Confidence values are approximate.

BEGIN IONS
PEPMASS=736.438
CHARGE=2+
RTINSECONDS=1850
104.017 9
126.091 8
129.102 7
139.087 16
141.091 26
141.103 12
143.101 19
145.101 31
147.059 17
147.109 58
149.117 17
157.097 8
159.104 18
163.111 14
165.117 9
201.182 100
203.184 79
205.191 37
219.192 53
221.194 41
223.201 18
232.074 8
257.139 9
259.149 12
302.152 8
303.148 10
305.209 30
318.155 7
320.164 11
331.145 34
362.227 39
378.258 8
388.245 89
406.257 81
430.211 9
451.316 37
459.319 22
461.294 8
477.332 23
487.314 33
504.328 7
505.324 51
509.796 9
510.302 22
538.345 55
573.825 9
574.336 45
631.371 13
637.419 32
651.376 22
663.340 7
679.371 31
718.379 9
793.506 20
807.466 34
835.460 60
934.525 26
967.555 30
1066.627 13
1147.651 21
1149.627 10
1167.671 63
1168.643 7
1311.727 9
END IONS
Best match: [iTRAQ8plex]-TVC[Propionamide]GVVSK[iTRAQ8plex], high
Mods: an iTRAQ 8-plex tag on the N-terminus, propionamide on C3 and an iTRAQ 8-plex tag on K8
Molecular formula: C50[13C]14H114N16[15N]2O18S
Monoisotopic mass: 1470.8690 Da
Bond coverage: 6 of 7
Fragment ions: intact tag at 305.209, VC[Propionamide]G internal at 331.145, a1 at 378.258, y5-H2O++ at 388.245, b1 at 406.257, VC[Propionamide]GV internal at 430.211, y1 at 451.316, a2 at 477.332, b2-H2O at 487.314, b2 at 505.324, y2 at 538.345, y3 at 637.419, a3 at 651.376, b3 at 679.371, b4-H2O at 718.379, y5 at 793.506, a5 at 807.466, b5 at 835.460, b6 at 934.525, y6 at 967.555, y7 at 1066.627

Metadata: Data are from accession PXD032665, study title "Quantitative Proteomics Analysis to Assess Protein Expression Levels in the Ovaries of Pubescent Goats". The sample was obtained from Capra hircus. Recorded for this sample: strain: Anhui white goat; material: ovary; itraq mix: prepubertal and pubertal ovaries. The enzyme used for digestion was trypsin. Which instrument? Q Exactive HF.